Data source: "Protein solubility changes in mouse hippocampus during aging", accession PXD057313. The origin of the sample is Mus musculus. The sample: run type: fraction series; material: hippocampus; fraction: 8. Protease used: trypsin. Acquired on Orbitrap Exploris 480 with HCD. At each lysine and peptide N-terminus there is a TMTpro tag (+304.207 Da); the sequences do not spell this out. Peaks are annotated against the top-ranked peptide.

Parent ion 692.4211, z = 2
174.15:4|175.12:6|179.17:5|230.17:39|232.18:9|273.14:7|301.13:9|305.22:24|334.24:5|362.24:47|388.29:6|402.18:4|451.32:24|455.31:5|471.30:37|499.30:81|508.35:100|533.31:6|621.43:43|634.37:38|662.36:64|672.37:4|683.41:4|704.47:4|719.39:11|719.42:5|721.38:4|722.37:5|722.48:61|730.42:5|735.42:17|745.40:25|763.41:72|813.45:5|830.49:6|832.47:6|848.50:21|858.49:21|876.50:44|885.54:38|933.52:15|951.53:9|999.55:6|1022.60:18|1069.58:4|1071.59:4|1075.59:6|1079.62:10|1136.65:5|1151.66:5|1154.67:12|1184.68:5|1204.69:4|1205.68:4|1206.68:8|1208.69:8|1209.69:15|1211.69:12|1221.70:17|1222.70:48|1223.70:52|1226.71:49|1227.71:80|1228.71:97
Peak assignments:
508.35 y2
499.30 b2
763.41 b4
662.36 b3
722.48 y4
362.24 b1
876.50 b5
621.43 y3
885.54 y5
634.37 a3
471.30 a2
745.40 b4-H2O
451.32 y1
305.22 tag ion
848.50 a5
858.49 b5-H2O
1022.60 y6
735.42 a4
933.52 b6
301.13 internal-HY
273.14 internal-HY-CO
334.24 a1
683.41 precursor-H2O²⁺
704.47 y4-H2O
402.18 internal-HYT
Top hit: GHYTIGK
How sure: 99%
PTMs: only the fixed ones
Elemental formula: C51[13C]14H104N12[15N]4O16
Theoretical neutral mass: 1382.8167 Da
Mass error: +7.9 ppm
Share of listed intensity explained: 58%
Bond coverage: 6 of 6
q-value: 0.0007